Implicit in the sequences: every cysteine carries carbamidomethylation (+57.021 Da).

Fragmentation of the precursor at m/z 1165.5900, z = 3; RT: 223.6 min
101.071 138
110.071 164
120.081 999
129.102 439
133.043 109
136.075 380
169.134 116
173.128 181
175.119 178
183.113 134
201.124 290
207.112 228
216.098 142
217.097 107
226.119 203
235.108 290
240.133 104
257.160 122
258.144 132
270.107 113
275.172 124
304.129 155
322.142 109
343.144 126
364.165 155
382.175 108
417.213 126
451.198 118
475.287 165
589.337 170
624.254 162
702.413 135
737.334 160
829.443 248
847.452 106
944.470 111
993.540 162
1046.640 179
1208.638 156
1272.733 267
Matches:
1. FSFSLNPQCTHIILDNADVLSQYQLNSIQK via the M+1 peak (90%)
Modifications: only the fixed ones
Formula: C155H241N41O49S
Theoretical neutral mass: 3492.7348 Da
Explained intensity: 77%
Taxon: Homo sapiens
Neutral mass: 3493.748 Da (M+1 peak)
Peak labels:
  120.08 imm(F)
  129.10 y1-H2O
  136.08 imm(Y)
  201.12 internal-SL
  235.11 b2
  207.11 a2
  226.12 internal-PQ
  173.13 internal-SL-CO
  589.34 y5
  475.29 y4
  110.07 imm(H)
  993.54 y8
  624.25 internal-PQCTH
  1208.64 y10
  364.17 b3-H2O
  304.13 internal-SFS-H2O
  216.10 internal-SQ
  101.07 imm(Q)
  702.41 y6
  183.11 internal-SL-H2O
  258.14 y2-NH3
  275.17 y2
  257.16 y2-H2O
  451.20 b4-H2O
  944.47 b16++
  133.04 imm(C(cam))
  322.14 internal-SFS
  382.18 b3
  217.10 b2-H2O

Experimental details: The specimen is from Homo sapiens. The sample: material: fibroblast cells; treatment: interleukin 1-beta; extract: nuclear protein fraction; method: data-dependent LC-MS/MS, Q Exactive, label-free. Protein cleavage by trypsin. The data were collected using HCD fragmentation.